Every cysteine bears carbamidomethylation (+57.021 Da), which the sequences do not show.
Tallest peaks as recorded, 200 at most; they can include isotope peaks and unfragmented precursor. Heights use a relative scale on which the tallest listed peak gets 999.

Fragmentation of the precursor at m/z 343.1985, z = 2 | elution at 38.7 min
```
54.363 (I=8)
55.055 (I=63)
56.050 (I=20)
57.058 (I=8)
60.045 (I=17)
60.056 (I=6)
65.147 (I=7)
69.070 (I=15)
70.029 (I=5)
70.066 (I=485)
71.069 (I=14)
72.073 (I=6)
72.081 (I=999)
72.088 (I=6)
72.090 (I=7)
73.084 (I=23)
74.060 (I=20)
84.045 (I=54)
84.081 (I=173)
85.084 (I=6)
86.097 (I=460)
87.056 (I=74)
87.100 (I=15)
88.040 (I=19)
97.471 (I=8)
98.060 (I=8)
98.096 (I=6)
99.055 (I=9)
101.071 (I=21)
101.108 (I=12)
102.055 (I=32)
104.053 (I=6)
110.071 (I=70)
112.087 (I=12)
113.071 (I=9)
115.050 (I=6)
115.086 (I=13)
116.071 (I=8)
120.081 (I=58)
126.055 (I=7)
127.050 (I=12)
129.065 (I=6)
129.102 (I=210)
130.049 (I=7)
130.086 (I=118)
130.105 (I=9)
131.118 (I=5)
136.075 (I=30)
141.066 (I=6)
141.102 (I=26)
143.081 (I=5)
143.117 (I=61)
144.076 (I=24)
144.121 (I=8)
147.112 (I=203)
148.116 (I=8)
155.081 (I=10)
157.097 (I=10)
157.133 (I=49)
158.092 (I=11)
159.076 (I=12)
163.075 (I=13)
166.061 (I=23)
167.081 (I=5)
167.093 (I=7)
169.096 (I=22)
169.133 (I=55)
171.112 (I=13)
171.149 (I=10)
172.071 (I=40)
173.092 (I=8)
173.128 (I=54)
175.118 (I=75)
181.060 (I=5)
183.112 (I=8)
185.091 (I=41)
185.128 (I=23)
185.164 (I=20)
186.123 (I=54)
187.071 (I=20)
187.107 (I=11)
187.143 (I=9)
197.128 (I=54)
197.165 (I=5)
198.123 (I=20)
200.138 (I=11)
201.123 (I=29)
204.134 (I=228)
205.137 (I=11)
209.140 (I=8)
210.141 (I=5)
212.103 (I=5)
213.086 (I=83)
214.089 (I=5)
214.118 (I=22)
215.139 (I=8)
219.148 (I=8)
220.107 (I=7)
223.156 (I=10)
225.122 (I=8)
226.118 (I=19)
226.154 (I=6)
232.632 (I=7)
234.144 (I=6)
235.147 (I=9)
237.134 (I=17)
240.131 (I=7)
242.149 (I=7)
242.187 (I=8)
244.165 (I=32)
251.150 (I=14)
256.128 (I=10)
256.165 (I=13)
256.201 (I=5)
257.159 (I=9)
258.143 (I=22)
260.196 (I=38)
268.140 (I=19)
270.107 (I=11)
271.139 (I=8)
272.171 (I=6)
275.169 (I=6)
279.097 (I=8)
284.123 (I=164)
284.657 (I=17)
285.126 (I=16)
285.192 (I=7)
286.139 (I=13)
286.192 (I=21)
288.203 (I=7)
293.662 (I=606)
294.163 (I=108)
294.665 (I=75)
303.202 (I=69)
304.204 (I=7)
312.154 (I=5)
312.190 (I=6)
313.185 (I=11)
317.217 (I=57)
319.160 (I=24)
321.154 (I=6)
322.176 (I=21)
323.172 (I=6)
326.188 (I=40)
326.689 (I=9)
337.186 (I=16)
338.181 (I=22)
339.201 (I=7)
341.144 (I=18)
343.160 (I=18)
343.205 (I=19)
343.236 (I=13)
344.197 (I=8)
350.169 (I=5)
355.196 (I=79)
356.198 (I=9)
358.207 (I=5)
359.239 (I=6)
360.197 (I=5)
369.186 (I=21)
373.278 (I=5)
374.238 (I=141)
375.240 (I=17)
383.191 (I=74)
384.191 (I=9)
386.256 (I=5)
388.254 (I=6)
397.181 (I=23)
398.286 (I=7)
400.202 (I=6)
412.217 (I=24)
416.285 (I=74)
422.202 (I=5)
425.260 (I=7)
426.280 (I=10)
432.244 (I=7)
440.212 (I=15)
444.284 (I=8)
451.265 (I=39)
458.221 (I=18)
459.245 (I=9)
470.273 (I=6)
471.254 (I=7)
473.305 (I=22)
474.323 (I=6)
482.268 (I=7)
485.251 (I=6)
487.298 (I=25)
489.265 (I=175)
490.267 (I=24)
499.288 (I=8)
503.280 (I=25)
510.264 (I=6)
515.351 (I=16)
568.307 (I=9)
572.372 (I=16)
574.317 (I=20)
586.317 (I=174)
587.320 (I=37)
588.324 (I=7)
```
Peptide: VPDAVGK
Reliability: almost certain
Molecular formula: C30H52N8O10; Error: +2.6 ppm; Explained intensity: 63%; Backbone bonds with an ion: 6 of 6; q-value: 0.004; Cleavage: one end was not made by the enzyme
Identified fragments: 147.112 y1; 204.134 y2; 303.202 y3; 374.238 y4; 489.265 y5; 586.317 y6; 293.662 y6++; 197.128 b2; 312.154 b3; 383.191 b4; 129.102 y1-H2O; 130.086 y1-NH3; 186.123 y2-H2O; 187.107 y2-NH3; 285.192 y3-H2O; 471.254 y5-H2O; 568.307 y6-H2O; 284.657 y6-H2O++; 169.133 a2; 355.196 a4; 143.117 int AV-CO; 157.097 int VG; 159.076 int DA-CO; 171.112 int AV; 185.091 int PD-CO; 187.071 int DA; 213.086 int PD; 284.123 int PDA; 286.139 int DAV; 343.160 int DAVG; 440.212 int PDAVG; 70.066 P immonium; 72.081 V immonium; 84.081 K-NH3 immonium; 88.040 D immonium; 101.108 K immonium; 71.069 P immonium iso1; 73.084 V immonium iso1; 85.084 K-NH3 immonium iso1; 130.105 y1-H2O iso1; 144.121 int AV-CO iso1; 148.116 y1 iso1; 205.137 y2 iso1; 214.089 int PD iso1; 285.126 int PDA iso1; 294.163 y6++ iso1; 294.665 y6++ iso2; 304.204 y3 iso1; 356.198 a4 iso1; 375.240 y4 iso1; 384.191 b4 iso1; 490.267 y5 iso1; 587.320 y6 iso1; 588.324 y6 iso2

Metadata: The sample was obtained from Mus musculus. Sample details: genotype: wild type. The peptides result from digestion with trypsin. Recorded with HCD fragmentation (instrument: Q Exactive Plus).